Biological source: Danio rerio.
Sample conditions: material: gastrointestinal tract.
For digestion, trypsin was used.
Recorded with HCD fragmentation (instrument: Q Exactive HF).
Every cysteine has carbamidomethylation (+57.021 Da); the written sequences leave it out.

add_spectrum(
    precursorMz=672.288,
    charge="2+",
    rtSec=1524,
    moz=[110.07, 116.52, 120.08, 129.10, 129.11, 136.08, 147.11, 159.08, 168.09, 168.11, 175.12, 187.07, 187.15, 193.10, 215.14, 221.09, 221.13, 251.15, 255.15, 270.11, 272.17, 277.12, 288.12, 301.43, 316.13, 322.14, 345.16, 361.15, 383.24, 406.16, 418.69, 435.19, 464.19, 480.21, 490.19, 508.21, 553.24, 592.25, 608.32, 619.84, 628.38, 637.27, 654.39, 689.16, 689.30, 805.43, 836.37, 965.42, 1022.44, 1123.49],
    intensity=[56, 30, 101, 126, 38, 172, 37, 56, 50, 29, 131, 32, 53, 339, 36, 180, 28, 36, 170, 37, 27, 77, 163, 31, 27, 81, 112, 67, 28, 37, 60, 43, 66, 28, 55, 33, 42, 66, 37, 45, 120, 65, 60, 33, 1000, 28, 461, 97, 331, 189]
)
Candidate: GYTGEFPQCER
Match confidence: 99%
PTMs: only the fixed ones | Chemical formula: C57H82N16O20S | Calculated monoisotopic mass: 1342.5612 Da | Matched intensity: 78% | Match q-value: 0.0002 | Protein: Laminin subunit beta-1 (lamb1a, Q8JHV7) | Species: Danio rerio | Order not shown by the fragments: G1-Y2, C9-E10
Marked peaks: 120.08 (imm(F)), 129.11 (imm(R)), 136.08 (imm(Y)), 159.08 (int TG), 175.12 (y1), 187.07 (int GE), 193.10 (a2), 221.09 (b2), 270.11 (int TGE-H2O), 277.12 (int EF), 288.12 (int TGE), 322.14 (b3), 345.16 (y5++), 361.15 (b4-H2O), 418.69 (y6++), 464.19 (y3), 480.21 (a5), 490.19 (b5-H2O), 508.21 (b5), 553.24 (y9-H2O++), 592.25 (y4), 637.27 (b6-H2O), 689.30 (y5), 836.37 (y6), 965.42 (y7), 1022.44 (y8), 1123.49 (y9)